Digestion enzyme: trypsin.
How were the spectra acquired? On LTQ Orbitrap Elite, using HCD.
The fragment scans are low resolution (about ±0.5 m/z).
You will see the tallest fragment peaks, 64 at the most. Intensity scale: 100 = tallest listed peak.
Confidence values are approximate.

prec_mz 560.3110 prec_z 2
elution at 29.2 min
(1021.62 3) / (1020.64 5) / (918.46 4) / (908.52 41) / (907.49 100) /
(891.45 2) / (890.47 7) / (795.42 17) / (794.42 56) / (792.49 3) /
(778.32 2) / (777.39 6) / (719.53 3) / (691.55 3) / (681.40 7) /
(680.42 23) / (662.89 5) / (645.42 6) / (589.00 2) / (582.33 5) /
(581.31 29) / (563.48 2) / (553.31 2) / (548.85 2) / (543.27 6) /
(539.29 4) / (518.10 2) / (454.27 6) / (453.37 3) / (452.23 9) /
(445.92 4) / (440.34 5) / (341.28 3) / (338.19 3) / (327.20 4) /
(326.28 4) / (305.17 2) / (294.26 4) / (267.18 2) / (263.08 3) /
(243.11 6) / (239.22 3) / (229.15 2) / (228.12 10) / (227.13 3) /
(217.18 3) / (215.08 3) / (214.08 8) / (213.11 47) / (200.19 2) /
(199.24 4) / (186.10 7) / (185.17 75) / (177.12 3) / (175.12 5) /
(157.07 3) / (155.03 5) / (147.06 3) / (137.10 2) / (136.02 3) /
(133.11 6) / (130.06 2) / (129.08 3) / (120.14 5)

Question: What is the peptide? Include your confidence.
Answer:
1. VILNVENYR: 0.99

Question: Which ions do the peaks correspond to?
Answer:
* 136.02 = imm. Y
* 175.12 = y(1)
* 185.17 = a(2)
* 213.11 = b(2)
* 326.28 = b(3)
* 338.19 = y(2)
* 440.34 = b(4)
* 452.23 = y(3)
* 453.37 = y(3) iso1
* 454.27 = y(7)^2
* 581.31 = y(4)
* 582.33 = y(4) iso1
* 680.42 = y(5)
* 681.40 = y(5) iso1
* 777.39 = y(6)-NH3
* 778.32 = y(6)-NH3 iso1
* 794.42 = y(6)
* 795.42 = y(6) iso1
* 890.47 = y(7)-NH3
* 891.45 = y(7)-NH3 iso1
* 907.49 = y(7)
* 908.52 = y(7) iso1
* 1020.64 = y(8)
* 1021.62 = y(8) iso1

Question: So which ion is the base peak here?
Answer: The annotation at m/z 907.49 is y(7), which stands for the last 7 residues (LNVENYR), charge 1+.

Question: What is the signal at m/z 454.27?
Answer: The ion y(7)^2 gives the peak at m/z 454.27; it corresponds to the last 7 residues (LNVENYR), charge 2+.